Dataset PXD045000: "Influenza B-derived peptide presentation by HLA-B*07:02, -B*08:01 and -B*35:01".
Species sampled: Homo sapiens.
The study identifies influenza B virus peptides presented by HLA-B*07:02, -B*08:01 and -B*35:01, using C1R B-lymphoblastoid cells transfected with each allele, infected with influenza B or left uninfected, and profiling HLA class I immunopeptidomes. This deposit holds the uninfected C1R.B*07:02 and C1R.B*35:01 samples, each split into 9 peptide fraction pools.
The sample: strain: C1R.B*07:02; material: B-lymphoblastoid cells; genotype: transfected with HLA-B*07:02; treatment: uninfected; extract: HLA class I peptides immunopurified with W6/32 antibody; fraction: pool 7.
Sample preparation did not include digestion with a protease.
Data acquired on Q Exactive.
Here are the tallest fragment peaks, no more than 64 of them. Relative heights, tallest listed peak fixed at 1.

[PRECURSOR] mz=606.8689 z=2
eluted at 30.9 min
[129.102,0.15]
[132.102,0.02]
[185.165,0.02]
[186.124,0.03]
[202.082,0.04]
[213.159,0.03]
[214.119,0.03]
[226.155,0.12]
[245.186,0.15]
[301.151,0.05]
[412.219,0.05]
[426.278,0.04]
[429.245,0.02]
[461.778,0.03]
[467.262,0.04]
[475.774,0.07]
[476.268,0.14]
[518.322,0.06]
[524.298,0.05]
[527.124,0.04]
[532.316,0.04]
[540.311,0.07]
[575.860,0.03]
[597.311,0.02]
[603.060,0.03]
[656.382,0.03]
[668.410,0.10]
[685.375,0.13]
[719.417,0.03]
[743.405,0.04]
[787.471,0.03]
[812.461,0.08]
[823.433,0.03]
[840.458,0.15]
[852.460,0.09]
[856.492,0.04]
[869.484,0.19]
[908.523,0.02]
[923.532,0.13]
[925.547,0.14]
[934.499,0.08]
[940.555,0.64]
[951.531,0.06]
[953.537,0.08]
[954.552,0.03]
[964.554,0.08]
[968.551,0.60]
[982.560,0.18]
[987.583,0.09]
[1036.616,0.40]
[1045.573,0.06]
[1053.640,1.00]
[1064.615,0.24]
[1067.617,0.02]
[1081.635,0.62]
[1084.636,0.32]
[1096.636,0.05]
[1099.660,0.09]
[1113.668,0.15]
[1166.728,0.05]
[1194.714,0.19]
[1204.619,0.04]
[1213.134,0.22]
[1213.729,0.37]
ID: KPSLNKSNVLL [0.99]
Elemental formula: C54H97N15O16 | Theoretical neutral mass: 1211.7238 Da | Intensity explained: 57% | Protein match: Centriolar coiled-coil protein of 110 kDa (CCP110, O43303) | Precursor neutral mass: 1211.723 Da
Peak labels: a10 1053.640, a9 940.555, b10 1081.635, b9 968.551, y10 1084.636, b10-NH3 1064.615, b8 869.484, y2 245.186, b9-NH3 2+ 476.268, b2 226.155, b6 668.410, y9 987.583, b8-NH3 852.460, b5 540.311, b9-H2O 2+ 475.774, b9-NH3 951.531, internal SNV 301.151, internal PSLN 412.219, b10-H2O 2+ 532.316, y7 787.471, y10-NH3 1067.617, internal KSNV 429.245, y1 132.102